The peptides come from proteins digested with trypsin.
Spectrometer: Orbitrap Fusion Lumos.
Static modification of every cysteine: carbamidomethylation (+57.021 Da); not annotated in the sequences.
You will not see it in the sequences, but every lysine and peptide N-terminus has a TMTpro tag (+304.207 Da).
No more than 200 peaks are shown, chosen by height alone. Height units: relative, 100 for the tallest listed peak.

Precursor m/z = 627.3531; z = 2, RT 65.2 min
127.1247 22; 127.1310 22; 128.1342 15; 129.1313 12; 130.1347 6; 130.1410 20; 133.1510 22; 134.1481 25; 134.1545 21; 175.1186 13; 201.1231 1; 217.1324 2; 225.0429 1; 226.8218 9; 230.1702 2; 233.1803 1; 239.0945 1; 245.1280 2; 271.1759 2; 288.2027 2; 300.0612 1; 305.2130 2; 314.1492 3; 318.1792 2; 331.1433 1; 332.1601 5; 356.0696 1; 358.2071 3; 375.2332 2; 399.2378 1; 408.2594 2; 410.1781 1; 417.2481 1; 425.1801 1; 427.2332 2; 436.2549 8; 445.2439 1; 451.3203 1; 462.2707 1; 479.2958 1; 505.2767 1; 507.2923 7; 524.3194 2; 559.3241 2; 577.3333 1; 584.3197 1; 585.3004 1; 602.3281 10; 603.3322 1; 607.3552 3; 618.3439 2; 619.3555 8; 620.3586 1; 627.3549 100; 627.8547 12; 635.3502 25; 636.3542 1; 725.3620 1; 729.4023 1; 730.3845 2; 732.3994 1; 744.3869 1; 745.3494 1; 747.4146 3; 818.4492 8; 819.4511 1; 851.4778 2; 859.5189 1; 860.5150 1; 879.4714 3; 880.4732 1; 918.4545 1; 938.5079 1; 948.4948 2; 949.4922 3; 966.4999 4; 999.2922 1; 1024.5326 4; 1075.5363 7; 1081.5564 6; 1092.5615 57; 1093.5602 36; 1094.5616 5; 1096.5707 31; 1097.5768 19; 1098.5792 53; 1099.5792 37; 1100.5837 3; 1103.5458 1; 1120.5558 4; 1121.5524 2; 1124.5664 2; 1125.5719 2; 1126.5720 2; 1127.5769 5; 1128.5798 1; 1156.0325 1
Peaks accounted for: 127.1247 [reporter], 127.1310 [reporter], 128.1342 [reporter], 129.1313 [reporter], 130.1347 [reporter], 130.1410 [reporter], 133.1510 [reporter], 134.1481 [reporter], 134.1545 [reporter], 175.1186 [y1], 271.1759 [y2-NH3], 288.2027 [y2], 305.2130 [tag ion], 314.1492 [PFS-H2O internal], 332.1601 [PFS internal], 358.2071 [y3-NH3], 375.2332 [y3], 408.2594 [a1], 436.2549 [b1], 445.2439 [PFSL internal], 479.2958 [a2], 505.2767 [y4-NH3], 507.2923 [b2], 602.3281 [y5-NH3], 603.3322 [y5-NH3 isotope], 607.3552 [a3], 618.3439 [p-H2O 2+], 619.3555 [y5], 620.3586 [y5 isotope], 627.3549 [p 2+], 627.8547 [p 2+ isotope], 635.3502 [b3], 636.3542 [b3 isotope], 729.4023 [y6-H2O], 730.3845 [y6-NH3], 732.3994 [b4], 747.4146 [y6], 818.4492 [y7], 819.4511 [y7 isotope], 851.4778 [a5], 879.4714 [b5], 880.4732 [b5 isotope], 938.5079 [a6], 948.4948 [b6-H2O], 966.4999 [b6]
Match: MAQPFSLR (confidence 0.99)
Elemental formula: C50[13C]7H93N13[15N]2O14S | Calculated mass: 1252.6923 Da | Explained intensity: 56% | Bond coverage: 7 of 7 | Stretches of unproven order: none